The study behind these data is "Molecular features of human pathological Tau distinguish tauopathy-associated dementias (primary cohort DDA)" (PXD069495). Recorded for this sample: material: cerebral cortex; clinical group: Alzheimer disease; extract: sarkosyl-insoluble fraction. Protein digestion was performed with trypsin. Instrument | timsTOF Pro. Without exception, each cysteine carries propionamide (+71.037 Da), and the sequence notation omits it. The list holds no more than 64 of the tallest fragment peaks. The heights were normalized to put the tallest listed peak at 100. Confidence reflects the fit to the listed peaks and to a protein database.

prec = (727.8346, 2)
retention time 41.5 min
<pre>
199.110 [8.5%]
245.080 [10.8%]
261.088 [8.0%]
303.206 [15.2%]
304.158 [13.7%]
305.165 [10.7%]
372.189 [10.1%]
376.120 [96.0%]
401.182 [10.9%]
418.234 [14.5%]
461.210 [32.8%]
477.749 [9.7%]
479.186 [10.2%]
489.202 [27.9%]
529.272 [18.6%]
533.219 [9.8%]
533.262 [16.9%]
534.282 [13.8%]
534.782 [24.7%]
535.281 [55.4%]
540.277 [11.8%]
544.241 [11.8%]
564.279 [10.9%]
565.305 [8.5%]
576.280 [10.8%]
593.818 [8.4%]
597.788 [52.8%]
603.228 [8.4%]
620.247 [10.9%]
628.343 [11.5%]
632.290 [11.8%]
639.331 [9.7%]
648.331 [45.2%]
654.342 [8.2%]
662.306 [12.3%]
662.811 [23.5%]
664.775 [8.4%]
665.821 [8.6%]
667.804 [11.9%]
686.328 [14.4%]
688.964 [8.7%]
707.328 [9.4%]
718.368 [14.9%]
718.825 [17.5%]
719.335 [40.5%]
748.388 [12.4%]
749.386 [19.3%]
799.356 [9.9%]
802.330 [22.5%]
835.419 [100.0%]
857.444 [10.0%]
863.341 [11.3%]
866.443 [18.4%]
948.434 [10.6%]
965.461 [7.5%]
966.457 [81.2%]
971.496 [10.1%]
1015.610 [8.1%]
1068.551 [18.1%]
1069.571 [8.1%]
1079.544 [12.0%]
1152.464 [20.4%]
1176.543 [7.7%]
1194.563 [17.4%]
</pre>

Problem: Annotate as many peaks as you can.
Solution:
303.206 y3 +VGK
418.234 y4 +D
533.262 y5 +D
748.388 y7 +SK
835.419 y8 +S
966.457 y9 +M
1079.544 y10 +L
540.277 y10(2+)
1194.563 y11 +D
597.788 y11(2+)
662.306 y12(2+) +E
261.088 b2 +ME
376.120 b3 +D
489.202 b4 +L
620.247 b5 +M
1152.464 b10
948.434 y9-18
1176.543 y11-18
461.210 a4
718.825 precursor-18(2+)
245.080 int. ED

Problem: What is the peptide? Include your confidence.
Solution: MEDLMSSKDDVGK, 0.99

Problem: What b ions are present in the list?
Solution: b2, b3, b4, b5 and b10.

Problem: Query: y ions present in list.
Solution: y3, y4, y5, y7, y8, y9, y10, y11 and y12.

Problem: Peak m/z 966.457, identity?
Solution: Ion y9 is the peak at m/z 966.457: the last 9 residues (MSSKDDVGK), charge 1+.

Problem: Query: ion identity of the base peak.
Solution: m/z 835.419 is assigned as y8, that is, the last 8 residues (SSKDDVGK), charge 1+.